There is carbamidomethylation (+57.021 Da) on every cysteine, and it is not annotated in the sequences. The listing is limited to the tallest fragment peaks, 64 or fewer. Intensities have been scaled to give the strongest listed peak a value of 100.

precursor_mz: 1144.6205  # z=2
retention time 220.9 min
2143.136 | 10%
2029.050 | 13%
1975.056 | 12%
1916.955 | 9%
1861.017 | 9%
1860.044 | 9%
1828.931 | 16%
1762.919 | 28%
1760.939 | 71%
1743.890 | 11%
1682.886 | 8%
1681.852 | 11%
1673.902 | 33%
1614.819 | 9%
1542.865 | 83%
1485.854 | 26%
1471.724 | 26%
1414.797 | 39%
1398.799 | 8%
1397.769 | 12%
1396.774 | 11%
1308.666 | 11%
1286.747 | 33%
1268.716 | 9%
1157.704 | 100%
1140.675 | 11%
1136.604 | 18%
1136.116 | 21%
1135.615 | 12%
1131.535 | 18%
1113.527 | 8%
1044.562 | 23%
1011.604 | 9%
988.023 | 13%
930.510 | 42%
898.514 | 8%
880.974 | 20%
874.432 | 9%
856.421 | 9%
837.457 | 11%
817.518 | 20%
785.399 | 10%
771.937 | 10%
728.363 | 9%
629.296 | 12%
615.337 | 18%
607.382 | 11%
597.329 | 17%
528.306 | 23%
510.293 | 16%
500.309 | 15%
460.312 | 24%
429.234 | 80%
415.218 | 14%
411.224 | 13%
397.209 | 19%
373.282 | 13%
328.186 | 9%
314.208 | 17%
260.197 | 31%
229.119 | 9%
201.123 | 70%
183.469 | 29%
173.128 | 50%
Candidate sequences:
1. SILDVSMGAQEPSRPLFSLIK (confidence 99%)
Mods: none
Molecular formula: C102H170N26O31S
Error: +0.8 ppm
Matched intensity: 82%
Bonds covered: 15 of 20
Observed mass: 2287.226 Da
Peaks accounted for: 173.128 -> a2; 201.123 -> b2; 229.119 -> internal LD; 260.197 -> y2; 314.208 -> b3; 328.186 -> internal LDV; 373.282 -> y3; 411.224 -> b4-H2O; 415.218 -> internal LDVS; 429.234 -> b4; 460.312 -> y4; 500.309 -> a5; 510.293 -> b5-H2O; 528.306 -> b5; 597.329 -> b6-H2O; 607.382 -> y5; 615.337 -> b6; 728.363 -> b7-H2O; 771.937 -> y14(2+); 817.518 -> y7; 837.457 -> y15(2+); 856.421 -> b9-H2O; 874.432 -> b9; 880.974 -> y16(2+); 930.510 -> y17(2+); 988.023 -> y18(2+); 1044.562 -> y19(2+); 1113.527 -> b11-H2O; 1131.535 -> b11; 1135.615 -> precursor-H2O(2+); 1136.116 -> precursor-NH3(2+); 1140.675 -> y10-NH3; 1157.704 -> y10; 1286.747 -> y11; 1397.769 -> y12-NH3; 1414.797 -> y12; 1471.724 -> b14; 1485.854 -> y13; 1542.865 -> y14; 1673.902 -> y15; 1681.852 -> b16; 1760.939 -> y16; 1828.931 -> b17; 2029.050 -> b19

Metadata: Sampled organism(s): Homo sapiens. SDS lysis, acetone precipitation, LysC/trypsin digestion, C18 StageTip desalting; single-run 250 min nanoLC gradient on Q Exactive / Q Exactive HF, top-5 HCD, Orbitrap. Experimental condition: material: high-grade serous ovarian tumour tissue; clinical group: high-grade serous ovarian cancer. Digestion: trypsin. Tandem mass spectra were obtained by HCD.